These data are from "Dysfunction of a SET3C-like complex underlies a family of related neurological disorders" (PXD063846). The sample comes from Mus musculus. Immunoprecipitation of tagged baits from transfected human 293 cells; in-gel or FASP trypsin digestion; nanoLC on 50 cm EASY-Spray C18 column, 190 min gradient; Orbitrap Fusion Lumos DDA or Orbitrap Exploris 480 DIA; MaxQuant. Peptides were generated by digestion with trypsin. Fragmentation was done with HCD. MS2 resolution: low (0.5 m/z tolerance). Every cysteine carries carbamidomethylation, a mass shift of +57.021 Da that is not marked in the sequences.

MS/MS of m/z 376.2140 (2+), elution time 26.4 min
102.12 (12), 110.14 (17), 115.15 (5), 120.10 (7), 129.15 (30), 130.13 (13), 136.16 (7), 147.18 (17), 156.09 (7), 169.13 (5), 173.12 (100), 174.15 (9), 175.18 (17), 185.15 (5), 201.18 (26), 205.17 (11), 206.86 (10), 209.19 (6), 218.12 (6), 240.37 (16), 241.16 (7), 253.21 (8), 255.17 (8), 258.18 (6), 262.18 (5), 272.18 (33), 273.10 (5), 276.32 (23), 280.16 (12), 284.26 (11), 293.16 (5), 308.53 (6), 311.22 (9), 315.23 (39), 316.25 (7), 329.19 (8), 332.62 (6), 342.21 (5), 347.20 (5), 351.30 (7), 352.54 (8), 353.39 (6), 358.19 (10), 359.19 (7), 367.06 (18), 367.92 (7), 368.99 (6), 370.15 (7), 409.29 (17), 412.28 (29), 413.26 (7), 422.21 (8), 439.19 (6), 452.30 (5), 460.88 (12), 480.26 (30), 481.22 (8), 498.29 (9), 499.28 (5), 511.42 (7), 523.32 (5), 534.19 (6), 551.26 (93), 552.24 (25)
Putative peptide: SLAAHPR (0.99)
Calculated mass: 750.4137 Da; Precursor mass error: -0.3 ppm; Cleavages seen: 3 of 6; Measured neutral mass: 750.413 Da; Residues the ladder does not order: S1-L2, H5-P6
Assignments:
102.12 12 unassigned
110.14 17 immonium H
115.15 5 unassigned
120.10 7 unassigned
129.15 30 unassigned
130.13 13 unassigned
136.16 7 unassigned
147.18 17 unassigned
156.09 7 unassigned
169.13 5 unassigned
173.12 100 a2
174.15 9 unassigned
175.18 17 y1
185.15 5 unassigned
201.18 26 b2
205.17 11 unassigned
206.86 10 unassigned
209.19 6 unassigned
218.12 6 unassigned
240.37 16 unassigned
241.16 7 unassigned
253.21 8 unassigned
255.17 8 unassigned
258.18 6 unassigned
262.18 5 unassigned
272.18 33 y2 or b3
273.10 5 unassigned
276.32 23 y5²⁺
280.16 12 unassigned
284.26 11 unassigned
293.16 5 unassigned
308.53 6 unassigned
311.22 9 unassigned
315.23 39 a4
316.25 7 unassigned
329.19 8 unassigned
332.62 6 unassigned
342.21 5 unassigned
347.20 5 unassigned
351.30 7 unassigned
352.54 8 unassigned
353.39 6 unassigned
358.19 10 unassigned
359.19 7 unassigned
367.06 18 unassigned
367.92 7 unassigned
368.99 6 unassigned
370.15 7 unassigned
409.29 17 y3
412.28 29 unassigned
413.26 7 unassigned
422.21 8 unassigned
439.19 6 unassigned
452.30 5 a5
460.88 12 unassigned
480.26 30 y4 or b5
481.22 8 unassigned
498.29 9 unassigned
499.28 5 unassigned
511.42 7 unassigned
523.32 5 unassigned
534.19 6 unassigned
551.26 93 y5
552.24 25 y5 iso1